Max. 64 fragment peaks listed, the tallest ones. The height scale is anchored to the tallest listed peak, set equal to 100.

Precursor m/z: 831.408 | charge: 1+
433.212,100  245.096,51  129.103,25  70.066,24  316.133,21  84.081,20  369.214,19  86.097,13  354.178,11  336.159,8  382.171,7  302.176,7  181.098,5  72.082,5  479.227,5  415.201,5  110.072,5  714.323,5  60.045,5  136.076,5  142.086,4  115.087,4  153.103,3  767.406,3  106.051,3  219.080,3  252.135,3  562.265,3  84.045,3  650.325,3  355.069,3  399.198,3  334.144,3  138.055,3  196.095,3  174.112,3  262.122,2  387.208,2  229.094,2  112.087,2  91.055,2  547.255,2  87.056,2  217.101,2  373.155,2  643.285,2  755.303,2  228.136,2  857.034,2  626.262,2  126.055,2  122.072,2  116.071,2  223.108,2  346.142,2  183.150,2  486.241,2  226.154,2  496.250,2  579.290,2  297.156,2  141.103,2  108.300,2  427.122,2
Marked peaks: 70.066 immonium P | 72.082 immonium V | 86.097 immonium L/I | 87.056 immonium N | 228.136 b3 | 229.094 internal GGN | 316.133 internal PM[Oxidation]A | 336.159 y3 | 369.214 y4-CH4SO | 382.171 b5-NH3 | 399.198 b5 | 415.201 y4-H2O | 433.212 y4 | 479.227 b6-NH3 | 496.250 b6 | 547.255 y5 | 579.290 b7-CH4SO | 626.262 b7-NH3 | 643.285 b7 | 650.325 b8-CH4SO | 714.323 b8 | 767.406 precursor-CH4SO
Call: GLGGNPM[Oxidation]AV
Confidence: confident
Mods: oxidation on M7
Molecular formula: C34H58N10O12S
Cleavages seen: 6 of 8
Protein match: Lysine-specific histone demethylase 1A (KDM1A, O60341)
Residues: 336-344
Protein's organism: Homo sapiens
Observed mass: 830.401 Da
Residues whose order the peaks leave open: G1-G3

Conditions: Organism: Homo sapiens. Sample conditions: strain: HAP1; material: cultured cells; extract: HLA class I immunopeptides (W6/32 immunoprecipitation). These peptides were analyzed without prior protease digestion. Fragmentation: HCD; instrument: Q Exactive HF.